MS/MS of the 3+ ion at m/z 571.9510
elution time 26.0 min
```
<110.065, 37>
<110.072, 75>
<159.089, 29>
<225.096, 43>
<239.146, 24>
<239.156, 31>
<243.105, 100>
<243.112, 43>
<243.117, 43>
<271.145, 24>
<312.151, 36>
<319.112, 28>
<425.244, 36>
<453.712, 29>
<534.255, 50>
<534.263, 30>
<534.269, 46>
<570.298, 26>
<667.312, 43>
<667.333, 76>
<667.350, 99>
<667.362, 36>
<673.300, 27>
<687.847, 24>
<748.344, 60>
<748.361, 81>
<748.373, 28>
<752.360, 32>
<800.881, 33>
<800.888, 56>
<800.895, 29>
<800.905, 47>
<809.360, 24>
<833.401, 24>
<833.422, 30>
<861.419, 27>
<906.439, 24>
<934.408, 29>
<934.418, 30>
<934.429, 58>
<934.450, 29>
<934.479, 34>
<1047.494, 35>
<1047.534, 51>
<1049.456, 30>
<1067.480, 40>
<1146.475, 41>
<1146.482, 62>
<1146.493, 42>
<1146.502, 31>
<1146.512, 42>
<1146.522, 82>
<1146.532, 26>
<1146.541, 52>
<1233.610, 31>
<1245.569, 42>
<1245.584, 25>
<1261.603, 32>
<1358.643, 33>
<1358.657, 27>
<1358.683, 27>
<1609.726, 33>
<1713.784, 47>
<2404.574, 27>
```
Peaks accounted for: 243.11 is y2+ +HS, 570.30 is y5+ +DVI, 667.33 is y6+ +P, 687.85 is y11++, 752.36 is y12++ +E, 800.88 is y13++ +P, 534.26 is y13+++, 861.42 is b7+, 1047.49 is b8+ +W, 1358.66 is b11+ +PDV, 225.10 is y2-H2O+, 110.07 is immonium H, 159.09 is immonium W
Best hit: LPEMRAYWPDVIHS (99%)
Elemental formula: C79H116N20O21S
Monoisotopic mass: 1712.8345 Da
Precursor mass error: -1.9 ppm
Cleavages seen: 8 of 13
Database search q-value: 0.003
Protein: Ribonuclease T2 (RNASET2, O00584)
Stretches of unproven order: M4-Y7, D10-V11, H13-S14

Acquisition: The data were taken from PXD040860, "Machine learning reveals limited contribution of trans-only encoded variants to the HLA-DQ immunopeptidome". Sample origin: Homo sapiens. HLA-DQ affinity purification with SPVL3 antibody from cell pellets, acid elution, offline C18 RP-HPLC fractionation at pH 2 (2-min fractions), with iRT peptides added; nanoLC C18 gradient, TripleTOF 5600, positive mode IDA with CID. Was there a digestion step? No, the peptides were measured without protease treatment. The peptides were measured on TripleTOF 5600.